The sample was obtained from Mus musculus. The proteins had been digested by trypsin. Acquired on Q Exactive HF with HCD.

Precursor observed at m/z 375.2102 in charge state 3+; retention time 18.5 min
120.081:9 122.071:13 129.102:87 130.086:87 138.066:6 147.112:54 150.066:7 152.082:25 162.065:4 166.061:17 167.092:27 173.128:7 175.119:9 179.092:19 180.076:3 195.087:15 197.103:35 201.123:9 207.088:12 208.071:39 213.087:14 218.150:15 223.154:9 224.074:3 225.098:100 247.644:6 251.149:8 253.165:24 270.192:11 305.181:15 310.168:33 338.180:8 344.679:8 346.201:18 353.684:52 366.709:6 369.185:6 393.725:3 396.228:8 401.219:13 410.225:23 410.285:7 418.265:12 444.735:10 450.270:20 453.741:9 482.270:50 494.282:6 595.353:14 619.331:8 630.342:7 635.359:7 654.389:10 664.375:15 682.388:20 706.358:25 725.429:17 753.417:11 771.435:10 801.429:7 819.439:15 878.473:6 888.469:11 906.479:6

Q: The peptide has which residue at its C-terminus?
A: K, lysine.

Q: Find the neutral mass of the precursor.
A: 1122.609 Da, obtained as 3 × (m/z − 1.00728).

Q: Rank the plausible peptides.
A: SHLRPDLSAK
P(correct): 0.99
Alternatives: none close

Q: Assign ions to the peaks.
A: 129.102 -> y1-H2O, 130.086 -> y1-NH3, 147.112 -> y1, 197.103 -> a2, 201.123 -> y2-NH3, 207.088 -> b2-H2O, 213.087 -> int PD, 218.150 -> y2, 223.154 -> int HL-CO, 225.098 -> b2, 247.644 -> b4^2, 251.149 -> int HL, 270.192 -> int LR, 305.181 -> y3, 338.180 -> b3, 344.679 -> b6-H2O^2, 346.201 -> y9^3, 353.684 -> b6^2, 369.185 -> int RPD, 393.725 -> y7^2, 401.219 -> b7-H2O^2, 410.225 -> b7^2, 418.265 -> y4, 444.735 -> b8-H2O^2, 450.270 -> y8^2, 453.741 -> b8^2, 482.270 -> int LRPD, 494.282 -> b4, 630.342 -> y6, 706.358 -> b6, 801.429 -> b7-H2O, 819.439 -> b7, 888.469 -> b8-H2O, 906.479 -> b8